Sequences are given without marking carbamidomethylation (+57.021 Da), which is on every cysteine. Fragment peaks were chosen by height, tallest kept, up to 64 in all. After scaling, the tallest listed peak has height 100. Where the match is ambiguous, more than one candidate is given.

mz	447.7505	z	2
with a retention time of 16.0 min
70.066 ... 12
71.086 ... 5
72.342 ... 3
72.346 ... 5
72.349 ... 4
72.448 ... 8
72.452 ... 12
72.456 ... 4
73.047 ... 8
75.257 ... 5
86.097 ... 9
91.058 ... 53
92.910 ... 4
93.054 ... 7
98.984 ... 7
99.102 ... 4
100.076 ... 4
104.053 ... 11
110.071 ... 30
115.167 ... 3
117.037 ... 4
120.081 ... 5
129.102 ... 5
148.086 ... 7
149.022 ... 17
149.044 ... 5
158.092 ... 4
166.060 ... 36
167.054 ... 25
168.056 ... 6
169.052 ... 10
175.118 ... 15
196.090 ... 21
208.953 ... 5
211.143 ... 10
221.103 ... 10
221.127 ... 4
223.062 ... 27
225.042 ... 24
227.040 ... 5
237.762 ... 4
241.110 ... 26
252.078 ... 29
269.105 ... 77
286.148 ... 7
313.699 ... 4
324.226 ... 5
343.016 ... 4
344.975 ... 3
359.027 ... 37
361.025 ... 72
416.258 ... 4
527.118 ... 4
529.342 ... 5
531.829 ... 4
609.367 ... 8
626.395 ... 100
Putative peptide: MHPLIQR, 99%
Mods: none
Elemental formula: C39H67N13O9S
Calculated monoisotopic mass: 893.4905 Da
Precursor mass error: -4.6 ppm
Share of listed intensity explained: 38%
Backbone bonds with an ion: 4 of 6
Protein match: NADH-quinone oxidoreductase subunit C (nuoC, A0A0K2G6P8)
Protein positions: 1-7
Organism: Nitrospira moscoviensis
Measured neutral mass: 893.486 Da
Stretches of unproven order: M1-H2, I5-Q6
Ions assigned:
70.066 P immonium
86.097 L/I immonium
104.053 M immonium
110.071 H immonium
158.092 y1-17
175.118 y1
241.110 a2
269.105 b2
286.148 y2-17
313.699 y5^2
324.226 PLI internal
416.258 y3
529.342 y4
609.367 y5-17
626.395 y5

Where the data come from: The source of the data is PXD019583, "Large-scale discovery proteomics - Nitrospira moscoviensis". Sample: Nitrospira moscoviensis. Deep discovery proteomics of the nitrite-oxidizing bacterium Nitrospira moscoviensis grown on nitrite in a membrane bioreactor, to confirm expression of a genome-scale metabolic model. A soluble/whole-cell protein digest was split into 8 high pH reversed-phase fractions, and a membrane protein fraction was digested with five protease schemes; each was injected in duplicate. Recorded for this sample: run type: fraction series; strain: M-1; genome: NZ_CP011801.1; material: cells; medium: NOB mineral salts medium with nitrite; setting: membrane bioreactor, steady state; extract: soluble protein fraction, high pH reversed-phase fractionated; fraction: high pH fraction 6. Peptides were produced with trypsin as the protease. MS used: Q Exactive.